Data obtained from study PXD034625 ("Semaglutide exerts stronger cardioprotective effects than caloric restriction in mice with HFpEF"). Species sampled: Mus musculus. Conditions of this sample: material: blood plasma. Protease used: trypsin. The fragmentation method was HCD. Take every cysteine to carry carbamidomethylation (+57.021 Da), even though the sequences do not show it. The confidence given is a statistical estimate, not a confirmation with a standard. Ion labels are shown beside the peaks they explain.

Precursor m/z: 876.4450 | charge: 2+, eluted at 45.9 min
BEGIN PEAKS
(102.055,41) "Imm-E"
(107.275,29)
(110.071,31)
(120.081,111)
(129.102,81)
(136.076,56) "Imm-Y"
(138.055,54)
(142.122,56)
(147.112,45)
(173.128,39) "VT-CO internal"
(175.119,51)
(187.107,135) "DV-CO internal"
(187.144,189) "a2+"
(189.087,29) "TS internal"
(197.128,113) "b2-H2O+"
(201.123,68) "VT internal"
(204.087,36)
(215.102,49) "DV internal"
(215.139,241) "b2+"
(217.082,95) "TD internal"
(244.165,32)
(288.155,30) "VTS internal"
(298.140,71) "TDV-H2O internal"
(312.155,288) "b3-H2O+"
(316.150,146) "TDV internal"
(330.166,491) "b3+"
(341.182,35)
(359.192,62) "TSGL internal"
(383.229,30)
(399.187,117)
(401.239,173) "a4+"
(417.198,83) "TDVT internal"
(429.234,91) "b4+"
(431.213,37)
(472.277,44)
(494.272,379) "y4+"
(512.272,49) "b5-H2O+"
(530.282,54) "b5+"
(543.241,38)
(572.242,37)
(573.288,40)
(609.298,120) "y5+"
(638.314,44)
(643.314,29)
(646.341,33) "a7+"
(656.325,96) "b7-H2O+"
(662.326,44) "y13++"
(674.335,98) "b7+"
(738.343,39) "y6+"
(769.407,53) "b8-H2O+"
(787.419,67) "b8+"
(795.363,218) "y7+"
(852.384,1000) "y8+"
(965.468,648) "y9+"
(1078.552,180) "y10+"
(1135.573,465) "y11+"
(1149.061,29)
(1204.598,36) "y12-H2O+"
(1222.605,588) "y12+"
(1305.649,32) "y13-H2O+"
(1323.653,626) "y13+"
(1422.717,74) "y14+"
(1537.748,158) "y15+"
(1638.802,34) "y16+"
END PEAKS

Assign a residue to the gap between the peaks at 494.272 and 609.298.
The gap comes to 115.026. The residue that fits is aspartate (D), residue mass 115.027.

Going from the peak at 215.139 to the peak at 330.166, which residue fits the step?
That is a gap of 115.027, so it matches aspartate (D) (residue mass 115.027).

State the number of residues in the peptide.
Peptide length = 17 residues.

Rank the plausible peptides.
ITDVTSGLLGGEDGRVY
How sure: very high

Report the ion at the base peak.
The peak at m/z 852.384 belongs to y8+, i.e. the last 8 residues (GGEDGRVY), charge 1+.

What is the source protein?
Phosphatidylinositol-glycan-specific phospholipase D (Gpld1, O70362), residues 740 to 756.